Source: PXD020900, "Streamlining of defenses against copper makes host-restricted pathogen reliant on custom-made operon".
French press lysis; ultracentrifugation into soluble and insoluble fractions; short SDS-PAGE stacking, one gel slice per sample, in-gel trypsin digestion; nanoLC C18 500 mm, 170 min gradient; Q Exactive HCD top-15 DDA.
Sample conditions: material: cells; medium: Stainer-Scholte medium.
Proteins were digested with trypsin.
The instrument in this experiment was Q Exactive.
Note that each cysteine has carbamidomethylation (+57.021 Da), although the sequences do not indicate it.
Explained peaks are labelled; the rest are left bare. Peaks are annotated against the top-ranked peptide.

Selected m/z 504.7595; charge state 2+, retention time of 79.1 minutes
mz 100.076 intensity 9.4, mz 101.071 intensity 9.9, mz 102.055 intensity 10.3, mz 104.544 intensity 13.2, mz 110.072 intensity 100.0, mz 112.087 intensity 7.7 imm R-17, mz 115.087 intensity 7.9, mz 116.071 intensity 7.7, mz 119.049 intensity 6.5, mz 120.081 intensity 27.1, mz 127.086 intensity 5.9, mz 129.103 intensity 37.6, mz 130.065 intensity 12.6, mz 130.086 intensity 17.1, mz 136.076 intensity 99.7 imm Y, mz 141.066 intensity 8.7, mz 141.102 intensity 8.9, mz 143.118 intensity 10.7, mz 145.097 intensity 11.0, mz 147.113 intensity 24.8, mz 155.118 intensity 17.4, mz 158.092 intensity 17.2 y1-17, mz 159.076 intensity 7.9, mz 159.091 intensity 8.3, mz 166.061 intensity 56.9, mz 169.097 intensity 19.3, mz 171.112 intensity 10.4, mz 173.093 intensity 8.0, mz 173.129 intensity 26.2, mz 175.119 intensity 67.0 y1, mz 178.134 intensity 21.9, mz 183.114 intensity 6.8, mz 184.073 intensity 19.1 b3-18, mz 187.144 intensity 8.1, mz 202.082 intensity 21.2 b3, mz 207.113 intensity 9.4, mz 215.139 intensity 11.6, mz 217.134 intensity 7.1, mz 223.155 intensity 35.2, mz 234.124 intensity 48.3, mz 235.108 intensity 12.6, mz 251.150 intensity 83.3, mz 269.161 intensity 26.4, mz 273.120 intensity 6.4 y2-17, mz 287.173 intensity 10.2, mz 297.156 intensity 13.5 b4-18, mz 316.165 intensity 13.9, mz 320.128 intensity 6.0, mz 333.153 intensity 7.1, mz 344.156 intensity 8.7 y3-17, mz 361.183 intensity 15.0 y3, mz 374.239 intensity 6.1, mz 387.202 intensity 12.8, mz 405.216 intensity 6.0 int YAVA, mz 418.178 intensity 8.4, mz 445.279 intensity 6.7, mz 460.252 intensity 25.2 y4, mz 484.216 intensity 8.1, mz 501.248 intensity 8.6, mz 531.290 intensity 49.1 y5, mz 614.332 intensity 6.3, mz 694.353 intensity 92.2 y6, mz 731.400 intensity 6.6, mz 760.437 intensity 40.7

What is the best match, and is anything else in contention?
GGSIYAVADR (0.99)

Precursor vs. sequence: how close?
Calculated m/z: 504.7591; error: +0.8 ppm.

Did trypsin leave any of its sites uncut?
Zero missed sites.